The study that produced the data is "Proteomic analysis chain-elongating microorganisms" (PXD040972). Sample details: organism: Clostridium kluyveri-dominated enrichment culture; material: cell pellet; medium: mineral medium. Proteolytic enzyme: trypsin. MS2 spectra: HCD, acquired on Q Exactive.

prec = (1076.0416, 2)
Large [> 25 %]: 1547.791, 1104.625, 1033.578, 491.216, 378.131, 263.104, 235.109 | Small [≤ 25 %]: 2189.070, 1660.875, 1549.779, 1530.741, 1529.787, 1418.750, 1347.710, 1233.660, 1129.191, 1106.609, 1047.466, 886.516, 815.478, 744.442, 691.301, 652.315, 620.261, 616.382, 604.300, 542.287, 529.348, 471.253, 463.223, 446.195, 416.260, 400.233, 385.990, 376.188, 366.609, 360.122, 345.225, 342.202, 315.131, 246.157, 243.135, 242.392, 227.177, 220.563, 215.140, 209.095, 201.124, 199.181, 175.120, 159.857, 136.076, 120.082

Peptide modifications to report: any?
None to report.

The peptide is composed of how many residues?
20 residues long.

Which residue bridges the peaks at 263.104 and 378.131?
Delta = 115.027; match: aspartate (D) (residue mass 115.027).

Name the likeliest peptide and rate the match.
  DFDLIEANEAFAAQSIAVAR | 99%

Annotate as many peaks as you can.
120.082 [imm. F], 175.120 [y1+], 199.181 [internal-LI-CO], 201.124 [internal-SI], 215.140 [internal-IE-CO], 227.177 [internal-LI], 235.109 [a2+], 243.135 [internal-IE], 246.157 [y2+], 263.104 [b2+], 315.131 [internal-EAN], 342.202 [internal-DLI], 345.225 [y3+], 360.122 [b3-H2O+], 376.188 [internal-FDL], 378.131 [b3+], 416.260 [y4+], 463.223 [a4+], 491.216 [b4+], 529.348 [y5+], 604.300 [b5+], 616.382 [y6+], 744.442 [y7+], 815.478 [y8+], 886.516 [y9+], 1033.578 [y10+], 1047.466 [b9+], 1104.625 [y11+], 1233.660 [y12+], 1347.710 [y13+], 1418.750 [y14+], 1529.787 [y15-H2O+], 1547.791 [y15+], 1660.875 [y16+]

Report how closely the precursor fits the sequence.
Since the calculated m/z is 1076.0395, the error works out to +2.0 ppm.

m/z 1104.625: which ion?
What appears at m/z 1104.625 is y11+, namely the last 11 residues (AFAAQSIAVAR), charge 1+.